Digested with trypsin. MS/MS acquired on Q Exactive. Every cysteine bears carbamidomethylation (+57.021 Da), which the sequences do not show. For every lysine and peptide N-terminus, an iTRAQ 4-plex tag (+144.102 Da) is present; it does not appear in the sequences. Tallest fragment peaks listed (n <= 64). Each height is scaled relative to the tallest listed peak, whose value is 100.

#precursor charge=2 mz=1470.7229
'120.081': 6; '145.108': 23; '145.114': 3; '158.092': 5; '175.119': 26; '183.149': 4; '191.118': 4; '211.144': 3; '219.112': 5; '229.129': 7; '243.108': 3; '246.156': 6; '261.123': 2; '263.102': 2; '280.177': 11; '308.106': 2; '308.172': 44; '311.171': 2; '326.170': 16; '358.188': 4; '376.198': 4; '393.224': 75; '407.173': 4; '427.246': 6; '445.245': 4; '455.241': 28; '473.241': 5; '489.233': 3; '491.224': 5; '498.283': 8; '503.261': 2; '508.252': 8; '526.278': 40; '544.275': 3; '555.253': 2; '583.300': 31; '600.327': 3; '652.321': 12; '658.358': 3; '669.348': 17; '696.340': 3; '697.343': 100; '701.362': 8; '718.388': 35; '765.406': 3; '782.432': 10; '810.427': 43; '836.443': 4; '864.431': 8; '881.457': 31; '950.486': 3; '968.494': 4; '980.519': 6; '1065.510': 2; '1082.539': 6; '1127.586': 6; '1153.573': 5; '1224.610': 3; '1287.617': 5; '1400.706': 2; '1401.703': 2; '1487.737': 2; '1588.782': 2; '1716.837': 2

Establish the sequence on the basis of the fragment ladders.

Precursor (2+) at m/z 1470.7229: neutral mass 2939.431 Da.

y ladder as read from the C-terminus, with water plus a proton (19.018) as the base:
y1 175.119: +156.101 = R
y2 246.156: +71.037 = A
y3 393.224: +147.068 = F
y4 508.252: +115.028 = D
y6 718.388: +210.136 = a gap (could be L/I + P, in either order)
y8 980.519: +262.131 = a gap (could be V + Y, in either order)
y9 1127.586: +147.067 = F
y10 1287.617: +160.031 = C(+57.02)
y11 1400.706: +113.089 = L/I
y12 1487.737: +87.031 = S
y13 1588.782: +101.045 = T
y ion 1716.837: +128.055 = a gap (could be Q, or A + G, in either order)
What remains between the final y ion and the whole peptide (MH+)? 1223.60 = unidentified residues

b ladder, starting at 1.007 for a proton, read from the N-terminus:
b1 308.172: +307.165 = Y with the terminal +144.10
b2 455.241: +147.069 = F
b3 526.278: +71.037 = A
b4 583.300: +57.022 = G
b5 697.343: +114.043 = N
b6 810.427: +113.084 = L/I
b7 881.457: +71.030 = A
b8 968.494: +87.037 = S
b ion 1082.539: +114.045 = a gap consistent with N, or G + G
b ion 1153.573: +71.034 = A
b ion 1224.610: +71.037 = A

So far the sequence reads YFAGNLAS[114.045]AA[128.055]TSLCF[262.131][210.136]DFAR, with masses in place of the unread parts. L = Leu or Ile.

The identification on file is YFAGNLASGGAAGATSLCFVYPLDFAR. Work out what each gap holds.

114.045: GG, 114.043 by calculation
128.055: GA, 128.059 by calculation
262.131: VY, 262.132 by calculation
210.136: PL, 210.137 by calculation
Its calculated mass is 2939.440 Da, and the precursor gives 2939.431.

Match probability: 99%
Ion assignments: 697.343 b5, 393.224 y3, 308.172 b1, 810.427 b6, 526.278 b3, 718.388 y6, 583.300 b4, 881.457 b7, 455.241 b2, 175.119 y1, 145.108 cleaved tag, 669.348 a5, 326.170 int. PLD, 280.177 a1, 782.432 a6, 508.252 y4, 864.431 b7-NH3, 498.283 a3, 701.362 y6-NH3, 229.129 y2-NH3, 427.246 a2, 980.519 y8, 1082.539 b10, 1127.586 y9, 246.156 y2, 120.081 immonium F, 219.112 int. FA, 1287.617 y10, 473.241 int. PLDF, 1153.573 b11, 158.092 y1-NH3, 491.224 y4-NH3, 183.149 int. PL-CO, 191.118 int. FA-CO, 376.198 y3-NH3, 407.173 int. CFV, 968.494 b8, 544.275 int. PLDFA, 243.108 int. AGN, 489.233 int. YPLD, 1224.610 b12, 211.144 int. PL, 950.486 b8-H2O, 1487.737 y12, 308.106 int. CF, 263.102 int. DF, 1716.837 y15, 1401.703 y11 13C, 1065.510 b10-NH3, 1400.706 y11, 261.123 int. YP, 1588.782 y13